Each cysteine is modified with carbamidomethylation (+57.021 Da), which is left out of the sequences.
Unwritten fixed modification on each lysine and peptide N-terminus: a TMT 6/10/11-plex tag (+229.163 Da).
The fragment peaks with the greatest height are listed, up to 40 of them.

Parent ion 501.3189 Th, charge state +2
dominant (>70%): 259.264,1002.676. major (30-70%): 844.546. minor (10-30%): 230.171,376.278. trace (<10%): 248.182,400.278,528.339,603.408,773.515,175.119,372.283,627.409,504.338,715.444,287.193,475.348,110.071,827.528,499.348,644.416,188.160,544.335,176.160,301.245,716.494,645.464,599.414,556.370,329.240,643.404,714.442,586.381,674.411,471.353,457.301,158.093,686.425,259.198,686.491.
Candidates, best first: {"VQSVALR": "strong"}
Calculated mass: 1000.6232 Da
Backbone bonds with an ion: 6 of 6
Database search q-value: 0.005
Stretches of unproven order: none
Fragment ions: y1 (175.12), b1 (329.24), b2 (457.30), b3 (544.34), b4 (643.40), b5 (714.44), b6 (827.53), y1-NH3 (158.09), a1 (301.25), tag ion (230.17)

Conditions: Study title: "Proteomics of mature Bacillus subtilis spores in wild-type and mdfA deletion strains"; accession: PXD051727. Sampled organism(s): Bacillus subtilis PY79. The sample: strain: PY79; material: mature spores; extract: high pH reversed-phase peptide fraction; fraction: 6. enzyme=trypsin. Data were collected on Orbitrap Fusion.